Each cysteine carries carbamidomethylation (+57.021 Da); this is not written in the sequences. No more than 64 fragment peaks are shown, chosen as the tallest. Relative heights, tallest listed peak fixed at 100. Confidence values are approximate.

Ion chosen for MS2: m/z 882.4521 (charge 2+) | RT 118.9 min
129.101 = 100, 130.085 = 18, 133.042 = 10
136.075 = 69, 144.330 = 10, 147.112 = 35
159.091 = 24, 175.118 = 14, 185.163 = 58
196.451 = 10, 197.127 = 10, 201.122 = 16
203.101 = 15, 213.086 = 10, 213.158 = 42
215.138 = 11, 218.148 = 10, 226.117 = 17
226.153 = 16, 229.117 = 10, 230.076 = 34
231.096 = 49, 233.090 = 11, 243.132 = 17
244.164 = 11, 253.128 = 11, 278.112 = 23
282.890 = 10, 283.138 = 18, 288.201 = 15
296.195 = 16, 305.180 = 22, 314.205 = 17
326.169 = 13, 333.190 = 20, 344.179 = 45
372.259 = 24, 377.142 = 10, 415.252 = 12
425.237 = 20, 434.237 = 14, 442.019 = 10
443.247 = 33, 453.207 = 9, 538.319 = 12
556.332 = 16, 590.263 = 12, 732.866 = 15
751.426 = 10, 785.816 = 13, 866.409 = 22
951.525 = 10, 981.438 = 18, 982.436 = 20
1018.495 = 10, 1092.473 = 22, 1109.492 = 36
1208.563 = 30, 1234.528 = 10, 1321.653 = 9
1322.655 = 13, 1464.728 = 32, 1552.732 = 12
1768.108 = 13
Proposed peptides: {"VITELVQDGNNFTWK": 0.99}
Modified residues: none; Calculated monoisotopic mass: 1762.8890 Da; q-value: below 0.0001
Peak annotations:
  129.101 y1-H2O
  130.085 y1-NH3
  147.112 y1
  159.091 imm W
  185.163 a2
  213.158 b2
  296.195 b3-H2O
  314.205 b3
  326.169 int. ITE-H2O
  333.190 y2
  344.179 int. ITE
  415.252 a4
  425.237 b4-H2O
  434.237 y3
  443.247 b4
  538.319 b5-H2O
  556.332 b5
  866.409 y7
  981.438 y8
  982.436 y8+i
  1092.473 y9-NH3
  1109.492 y9
  1208.563 y10
  1321.653 y11
  1322.655 y11+i

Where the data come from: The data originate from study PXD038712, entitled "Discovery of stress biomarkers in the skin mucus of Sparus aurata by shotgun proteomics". The sample was prepared from Sparus aurata. For digestion, trypsin was used. The measurements were made on Q Exactive.